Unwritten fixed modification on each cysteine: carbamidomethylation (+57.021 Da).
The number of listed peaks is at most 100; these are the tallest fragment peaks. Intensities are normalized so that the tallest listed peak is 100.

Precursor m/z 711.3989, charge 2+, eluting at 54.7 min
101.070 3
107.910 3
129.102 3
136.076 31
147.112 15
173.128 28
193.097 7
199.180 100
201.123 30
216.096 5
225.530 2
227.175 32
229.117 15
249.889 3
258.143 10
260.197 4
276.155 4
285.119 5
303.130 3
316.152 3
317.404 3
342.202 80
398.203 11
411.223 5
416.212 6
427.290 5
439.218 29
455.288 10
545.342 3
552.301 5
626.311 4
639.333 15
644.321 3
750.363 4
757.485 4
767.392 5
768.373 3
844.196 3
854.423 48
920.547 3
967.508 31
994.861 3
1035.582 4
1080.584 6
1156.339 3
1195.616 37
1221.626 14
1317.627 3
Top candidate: LIDIISQSIYEK, probability 0.99
Mods: none
Calculated monoisotopic mass: 1420.7813 Da
Error: +1.3 ppm
From protein: Tat pathway signal sequence domain protein (PV946_09025, A0AAP3YF00)
Position in protein: 57-68
Protein's organism: Bacillus amyloliquefaciens
Ion assignments: y1 (147.11) | y2 (276.16) | y3 (439.22) | y4 (552.30) | y5 (639.33) | y6 (767.39) | y7 (854.42) | y8 (967.51) | y9 (1080.58) | y10 (1195.62) | b2 (227.18) | b3 (342.20) | b4 (455.29) | y1-H2O (129.10) | y2-H2O (258.14) | y6-NH3 (750.36) | a2 (199.18) | a4 (427.29) | internal IS-CO (173.13) | internal IS (201.12) | internal SQ (216.10) | internal ID (229.12) | internal SQS-H2O (285.12) | internal SQS (303.13) | internal ISQS (416.21) | imm Q (101.07) | imm Y (136.08)

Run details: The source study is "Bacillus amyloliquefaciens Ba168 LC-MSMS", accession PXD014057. Sample origin: Bacillus amyloliquefaciens. Recorded for this sample: strain: Ba168 (CGMCC 6462); material: culture supernatant proteins; medium: inorganic nitrogen medium (glucose, ammonium sulfate); time: 72 h; extract: ammonium sulfate precipitate, tryptic digest. The digest was prepared with trypsin. The data come from Q Exactive.